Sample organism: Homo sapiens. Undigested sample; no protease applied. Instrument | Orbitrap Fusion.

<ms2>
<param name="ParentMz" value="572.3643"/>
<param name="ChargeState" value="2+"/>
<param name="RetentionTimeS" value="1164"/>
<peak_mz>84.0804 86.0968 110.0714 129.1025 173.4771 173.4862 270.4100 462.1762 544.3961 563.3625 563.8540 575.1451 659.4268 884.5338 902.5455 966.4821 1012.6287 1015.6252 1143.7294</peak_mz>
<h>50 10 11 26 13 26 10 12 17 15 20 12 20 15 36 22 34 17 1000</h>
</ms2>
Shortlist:
- KLDKDRKKI, probability 90%
Mods: none
Elemental formula: C50H94N16O14
Theoretical neutral mass: 1142.7135 Da
Precursor error: +0.4 ppm
Explained intensity: 90%
Bond coverage: 6 of 8
Observed mass: 1142.714 Da
Residues the ladder does not order: D3-K4, R6-K7
Fragment ions: 1143.7294 p, 84.0804 imm(K-NH3), 902.5455 y7, 1012.6287 b8, 563.8540 p-NH3(2+), 659.4268 y5, 1015.6252 y8, 544.3961 y4, 563.3625 p-H2O(2+), 884.5338 b7, 86.0968 imm(L/I)